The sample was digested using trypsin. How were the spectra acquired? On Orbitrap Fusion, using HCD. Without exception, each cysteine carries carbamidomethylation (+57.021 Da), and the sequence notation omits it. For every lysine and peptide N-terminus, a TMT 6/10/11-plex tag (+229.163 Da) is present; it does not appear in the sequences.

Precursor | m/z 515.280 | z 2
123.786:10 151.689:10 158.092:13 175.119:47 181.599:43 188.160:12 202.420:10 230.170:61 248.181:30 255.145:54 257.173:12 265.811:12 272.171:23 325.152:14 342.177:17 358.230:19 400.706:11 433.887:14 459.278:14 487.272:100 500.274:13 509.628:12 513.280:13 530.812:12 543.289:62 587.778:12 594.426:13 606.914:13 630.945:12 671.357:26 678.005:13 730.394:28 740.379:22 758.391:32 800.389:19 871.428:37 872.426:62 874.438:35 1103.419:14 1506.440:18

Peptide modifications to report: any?
None.

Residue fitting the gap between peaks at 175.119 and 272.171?
The residue mass of proline (P) is 97.053, which matches the gap of 97.052.

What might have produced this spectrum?
GAEPSSPR
P(correct): 95%

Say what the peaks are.
y1-NH3 at 158.092 | y1 at 175.119 | intact tag at 230.170 | y2-NH3 at 255.145 | y2 at 272.171 | y3-NH3 at 342.177 | b2 at 358.230 | a3 at 459.278 | b3 at 487.272 | y5 at 543.289 | b5 at 671.357 | a6 at 730.394 | b6-H2O at 740.379 | b6 at 758.391

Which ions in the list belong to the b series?
b2, b3, b5 and b6.